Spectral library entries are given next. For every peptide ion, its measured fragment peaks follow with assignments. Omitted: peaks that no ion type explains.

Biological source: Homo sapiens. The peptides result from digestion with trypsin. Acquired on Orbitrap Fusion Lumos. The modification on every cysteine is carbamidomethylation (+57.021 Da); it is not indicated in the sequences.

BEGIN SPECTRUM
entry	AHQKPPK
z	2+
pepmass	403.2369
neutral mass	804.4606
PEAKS
110.071 (48) immonium H
129.102 (99) y(1)-H2O
130.086 (78) y(1)-NH3
147.112 (64) y(1)
181.107 (43) a(2)
209.103 (92) b(2)
226.154 (15) y(2)-H2O
244.165 (33) y(2)
323.208 (40) y(3)-H2O
337.158 (12) b(3)
341.218 (100) y(3)
367.719 (37) y(6) 2+
394.230 (15) parent-H2O 2+
597.373 (17) y(5)
END SPECTRUM
Probability correct: 99%

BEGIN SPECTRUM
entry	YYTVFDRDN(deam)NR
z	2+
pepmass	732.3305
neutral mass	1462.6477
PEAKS
136.075 (33) immonium Y
173.128 (5) internal TV-CO
175.118 (21) y(1)
201.124 (4) internal TV
272.135 (17) y(2)-NH3
289.162 (100) y(2)
299.139 (33) a(2)
327.134 (18) b(2)
338.162 (12) y(5) 2+
387.161 (8) y(3)-NH3
404.188 (13) y(3)
410.171 (10) b(3)-H2O
428.182 (9) b(3)
509.238 (3) b(4)-H2O
519.221 (5) y(4)
658.297 (5) y(5)-NH3
675.317 (4) y(5)
723.331 (7) parent-H2O 2+
773.319 (7) y(6)-NH3
920.387 (13) y(7)-NH3
1019.455 (8) y(8)-NH3
1060.468 (12) b(8)
1120.499 (16) y(9)-NH3
1175.498 (62) b(9)
1289.535 (6) b(10)
END SPECTRUM
Probability correct: 99%